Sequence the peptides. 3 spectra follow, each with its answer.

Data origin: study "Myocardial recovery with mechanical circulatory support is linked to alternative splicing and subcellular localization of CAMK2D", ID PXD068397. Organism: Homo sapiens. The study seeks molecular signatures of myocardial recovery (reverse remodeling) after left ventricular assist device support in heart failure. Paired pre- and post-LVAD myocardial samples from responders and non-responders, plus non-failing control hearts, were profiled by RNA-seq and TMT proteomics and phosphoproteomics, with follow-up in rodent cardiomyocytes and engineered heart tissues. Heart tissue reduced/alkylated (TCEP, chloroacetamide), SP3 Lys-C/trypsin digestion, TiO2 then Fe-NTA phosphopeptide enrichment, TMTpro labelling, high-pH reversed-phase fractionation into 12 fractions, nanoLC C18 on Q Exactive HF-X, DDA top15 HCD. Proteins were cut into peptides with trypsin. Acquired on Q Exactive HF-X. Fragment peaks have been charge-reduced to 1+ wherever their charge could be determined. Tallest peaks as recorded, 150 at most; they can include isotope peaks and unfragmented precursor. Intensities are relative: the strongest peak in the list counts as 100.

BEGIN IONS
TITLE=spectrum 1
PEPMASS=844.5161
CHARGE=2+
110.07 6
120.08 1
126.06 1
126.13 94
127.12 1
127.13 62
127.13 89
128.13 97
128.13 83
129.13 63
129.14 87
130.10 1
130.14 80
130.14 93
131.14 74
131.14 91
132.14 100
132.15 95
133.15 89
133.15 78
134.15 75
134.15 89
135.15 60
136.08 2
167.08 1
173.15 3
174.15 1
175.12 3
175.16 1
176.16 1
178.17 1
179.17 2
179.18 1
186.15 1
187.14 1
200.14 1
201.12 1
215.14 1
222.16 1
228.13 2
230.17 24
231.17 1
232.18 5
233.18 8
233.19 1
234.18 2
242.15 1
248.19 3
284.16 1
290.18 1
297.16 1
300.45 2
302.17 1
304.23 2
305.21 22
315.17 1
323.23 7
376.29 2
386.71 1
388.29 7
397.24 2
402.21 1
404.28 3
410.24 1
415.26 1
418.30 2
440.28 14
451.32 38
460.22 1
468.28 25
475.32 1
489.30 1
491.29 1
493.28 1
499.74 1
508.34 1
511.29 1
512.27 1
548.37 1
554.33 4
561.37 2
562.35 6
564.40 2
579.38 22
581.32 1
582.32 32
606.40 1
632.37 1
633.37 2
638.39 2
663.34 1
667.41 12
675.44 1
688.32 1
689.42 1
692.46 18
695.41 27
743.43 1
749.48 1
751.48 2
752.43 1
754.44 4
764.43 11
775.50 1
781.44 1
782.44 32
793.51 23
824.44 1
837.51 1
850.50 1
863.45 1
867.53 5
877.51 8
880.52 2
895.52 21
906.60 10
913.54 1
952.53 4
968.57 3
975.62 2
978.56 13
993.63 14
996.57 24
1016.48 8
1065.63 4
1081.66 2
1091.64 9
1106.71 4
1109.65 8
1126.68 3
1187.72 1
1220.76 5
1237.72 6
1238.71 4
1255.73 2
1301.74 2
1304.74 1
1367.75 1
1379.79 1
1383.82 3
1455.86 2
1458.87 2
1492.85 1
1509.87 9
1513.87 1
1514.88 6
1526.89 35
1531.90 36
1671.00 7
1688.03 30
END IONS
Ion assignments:
m/z 126.13: reporter ion
m/z 127.12: reporter ion
m/z 127.13: reporter ion
m/z 127.13: reporter ion
m/z 128.13: reporter ion
m/z 128.13: reporter ion
m/z 129.13: reporter ion
m/z 129.14: reporter ion
m/z 130.14: reporter ion
m/z 130.14: reporter ion
m/z 131.14: reporter ion
m/z 131.14: reporter ion
m/z 132.14: reporter ion
m/z 132.15: reporter ion
m/z 133.15: reporter ion
m/z 133.15: reporter ion
m/z 134.15: reporter ion
m/z 134.15: reporter ion
m/z 135.15: reporter ion
m/z 136.08: Y immonium
m/z 187.14: internal LT-CO
m/z 200.14: internal NL-CO
m/z 201.12: internal LS
m/z 215.14: internal LT
m/z 228.13: internal NL
m/z 242.15: internal LQ
m/z 284.16: internal SLT-H2O
m/z 297.16: internal NLS-H2O
m/z 302.17: internal SLT
m/z 305.21: intact tag
m/z 315.17: internal NLS
m/z 415.26: internal LSLT
m/z 440.28: a1
m/z 451.32: y1
m/z 468.28: b1
m/z 554.33: a2
m/z 561.37: y2-H2O
m/z 562.35: y2-NH3
m/z 579.38: y2
m/z 582.32: b2
m/z 667.41: a3
m/z 675.44: y3-NH3
m/z 692.46: y3
m/z 695.41: b3
m/z 754.44: a4
m/z 764.43: b4-H2O
m/z 775.50: y4-H2O
m/z 782.44: b4
m/z 793.51: y4
m/z 867.53: a5
m/z 877.51: b5-H2O
m/z 895.52: b5
m/z 906.60: y5
m/z 968.57: a6
m/z 975.62: y6-H2O
m/z 978.56: b6-H2O
m/z 993.63: y6
m/z 996.57: b6
m/z 1081.66: a7
m/z 1091.64: b7-H2O
m/z 1106.71: y7
m/z 1109.65: b7
m/z 1220.76: y8
m/z 1237.72: b8
m/z 1688.03: precursor
Top hit: [TMTpro]-YNLSLTLQK[TMTpro]
Match confidence: 0.99
Formula: C65[13C]14H132N14[15N]4O21
Monoisotopic mass: 1687.0166 Da
Precursor mass error: +0.6 ppm
From protein: LIM domain-binding protein 3 (LDB3, O75112)
Precursor neutral mass: 1687.018 Da

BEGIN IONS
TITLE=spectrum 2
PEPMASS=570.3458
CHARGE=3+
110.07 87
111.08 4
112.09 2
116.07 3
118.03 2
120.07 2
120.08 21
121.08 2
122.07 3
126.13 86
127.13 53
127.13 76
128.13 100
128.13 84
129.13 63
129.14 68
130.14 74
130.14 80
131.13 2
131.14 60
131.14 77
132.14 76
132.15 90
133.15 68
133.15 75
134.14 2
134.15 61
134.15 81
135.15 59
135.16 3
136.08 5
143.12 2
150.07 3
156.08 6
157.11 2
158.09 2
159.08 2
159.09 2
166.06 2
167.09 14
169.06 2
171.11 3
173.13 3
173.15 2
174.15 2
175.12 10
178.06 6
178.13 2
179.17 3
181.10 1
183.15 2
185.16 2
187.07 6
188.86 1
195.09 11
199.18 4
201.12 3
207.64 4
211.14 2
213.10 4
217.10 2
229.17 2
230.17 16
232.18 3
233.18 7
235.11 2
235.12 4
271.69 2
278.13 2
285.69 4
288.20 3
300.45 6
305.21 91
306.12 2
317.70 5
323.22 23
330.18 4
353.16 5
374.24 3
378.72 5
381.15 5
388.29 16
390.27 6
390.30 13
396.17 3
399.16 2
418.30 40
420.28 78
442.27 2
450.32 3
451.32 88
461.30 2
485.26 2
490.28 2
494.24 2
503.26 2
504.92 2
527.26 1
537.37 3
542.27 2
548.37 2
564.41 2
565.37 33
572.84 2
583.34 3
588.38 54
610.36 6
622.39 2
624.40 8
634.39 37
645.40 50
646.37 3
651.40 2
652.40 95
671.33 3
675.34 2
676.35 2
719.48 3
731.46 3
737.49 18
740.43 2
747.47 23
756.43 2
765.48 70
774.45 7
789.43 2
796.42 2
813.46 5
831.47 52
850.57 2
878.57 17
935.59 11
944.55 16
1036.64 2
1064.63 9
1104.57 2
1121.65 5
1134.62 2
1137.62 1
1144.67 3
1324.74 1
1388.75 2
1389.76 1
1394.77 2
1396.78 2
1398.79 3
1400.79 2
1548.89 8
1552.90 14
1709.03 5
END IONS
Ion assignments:
m/z 110.07: H immonium
m/z 111.08: H immonium isotope
m/z 120.08: F immonium
m/z 121.08: F immonium isotope
m/z 126.13: reporter ion
m/z 127.13: reporter ion
m/z 127.13: reporter ion
m/z 128.13: reporter ion
m/z 128.13: reporter ion
m/z 129.13: reporter ion
m/z 129.14: reporter ion
m/z 130.14: reporter ion
m/z 130.14: reporter ion
m/z 131.13: reporter ion
m/z 131.14: reporter ion
m/z 131.14: reporter ion
m/z 132.14: reporter ion
m/z 132.15: reporter ion
m/z 133.15: reporter ion
m/z 133.15: reporter ion
m/z 134.14: reporter ion
m/z 134.15: reporter ion
m/z 134.15: reporter ion
m/z 135.15: reporter ion
m/z 135.16: reporter ion
m/z 143.12: internal IG-CO
m/z 159.08: internal GE-CO
m/z 167.09: internal GH-CO
m/z 169.06: internal GE-H2O
m/z 171.11: internal IG
m/z 173.13: internal SL-CO
m/z 187.07: internal GE
m/z 195.09: internal GH
m/z 201.12: internal SL
m/z 217.10: internal FS-H2O
m/z 235.11: internal FS
m/z 305.21: intact tag
m/z 378.72: y4-H2O(2+)
m/z 381.15: internal GEGH
m/z 390.30: a1
m/z 418.30: b1
m/z 451.32: y1
m/z 537.37: a2
m/z 565.37: b2
m/z 572.84: y8(2+)
m/z 588.38: y2
m/z 624.40: a3
m/z 634.39: b3-H2O
m/z 645.40: y3
m/z 646.37: y9(2+)
m/z 652.40: b3
m/z 737.49: a4
m/z 747.47: b4-H2O
m/z 756.43: y4-H2O
m/z 765.48: b4
m/z 774.45: y4
m/z 813.46: y5-H2O
m/z 831.47: y5
m/z 850.57: a5
m/z 878.57: b5
m/z 935.59: b6
m/z 944.55: y6
m/z 1036.64: a7
m/z 1064.63: b7
m/z 1121.65: b8
m/z 1144.67: y8
m/z 1709.03: precursor
Top hit: [TMTpro]-LFSLIGEGHK[TMTpro]
Match confidence: 0.99
Formula: C67[13C]14H131N15[15N]4O20
Monoisotopic mass: 1708.0169 Da
Precursor mass error: -0.8 ppm
From protein: NHL repeat-containing protein 2 (NHLRC2, Q8NBF2)
Precursor neutral mass: 1708.016 Da

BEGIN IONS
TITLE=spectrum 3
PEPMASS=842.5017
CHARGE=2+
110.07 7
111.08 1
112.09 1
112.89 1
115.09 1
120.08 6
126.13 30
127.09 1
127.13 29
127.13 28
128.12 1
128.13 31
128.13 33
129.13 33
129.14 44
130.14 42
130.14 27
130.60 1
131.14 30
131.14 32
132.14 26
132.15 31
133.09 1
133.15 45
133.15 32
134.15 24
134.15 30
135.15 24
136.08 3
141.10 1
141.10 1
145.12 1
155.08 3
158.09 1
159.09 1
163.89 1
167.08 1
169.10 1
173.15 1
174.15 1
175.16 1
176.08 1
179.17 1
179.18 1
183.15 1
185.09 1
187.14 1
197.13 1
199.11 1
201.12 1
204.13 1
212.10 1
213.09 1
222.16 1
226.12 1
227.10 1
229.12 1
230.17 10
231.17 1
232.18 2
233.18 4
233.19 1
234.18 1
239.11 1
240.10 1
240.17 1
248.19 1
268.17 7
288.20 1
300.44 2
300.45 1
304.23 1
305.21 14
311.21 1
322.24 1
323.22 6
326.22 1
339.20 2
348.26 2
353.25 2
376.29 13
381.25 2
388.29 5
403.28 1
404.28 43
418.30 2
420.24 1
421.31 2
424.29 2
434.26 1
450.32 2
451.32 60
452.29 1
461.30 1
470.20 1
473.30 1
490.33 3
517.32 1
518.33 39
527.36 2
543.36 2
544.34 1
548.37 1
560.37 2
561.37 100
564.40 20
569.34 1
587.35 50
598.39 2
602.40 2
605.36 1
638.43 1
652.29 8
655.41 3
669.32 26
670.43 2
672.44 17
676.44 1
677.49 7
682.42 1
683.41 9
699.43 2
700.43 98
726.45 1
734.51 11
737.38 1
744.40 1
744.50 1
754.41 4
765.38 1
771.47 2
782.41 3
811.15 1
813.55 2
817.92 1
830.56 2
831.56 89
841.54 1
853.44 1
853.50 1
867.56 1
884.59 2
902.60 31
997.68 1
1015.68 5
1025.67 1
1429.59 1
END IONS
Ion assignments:
m/z 126.13: reporter ion
m/z 127.09: internal PG-CO
m/z 127.13: reporter ion
m/z 127.13: reporter ion
m/z 128.12: reporter ion
m/z 128.13: reporter ion
m/z 128.13: reporter ion
m/z 129.13: reporter ion
m/z 129.14: reporter ion
m/z 130.14: reporter ion
m/z 130.14: reporter ion
m/z 131.14: reporter ion
m/z 131.14: reporter ion
m/z 132.14: reporter ion
m/z 132.15: reporter ion
m/z 133.15: reporter ion
m/z 133.15: reporter ion
m/z 134.15: reporter ion
m/z 134.15: reporter ion
m/z 135.15: reporter ion
m/z 141.10: internal AP-CO
m/z 155.08: internal PG
m/z 169.10: internal AP
m/z 226.12: internal APG
m/z 268.17: internal PGL
m/z 305.21: intact tag
m/z 339.20: internal LAPG
m/z 376.29: a1
m/z 381.25: internal PGLI
m/z 404.28: b1
m/z 451.32: y1
m/z 490.33: a2
m/z 518.33: b2
m/z 564.40: y2
m/z 652.29: b3-NH3
m/z 669.32: b3
m/z 677.49: y3
m/z 734.51: y4
m/z 754.41: a4
m/z 765.38: b4-NH3
m/z 782.41: b4
m/z 831.56: y5
m/z 853.44: b5
m/z 902.60: y6
m/z 1015.68: y7
Top hit: [TMTpro]-VNC[Trioxidation]LAPGLIK[TMTpro]
Match confidence: 0.90
Formula: C62[13C]14H132N14[15N]4O21S
Monoisotopic mass: 1682.9886 Da
Precursor mass error: +0.1 ppm
Precursor neutral mass: 1682.989 Da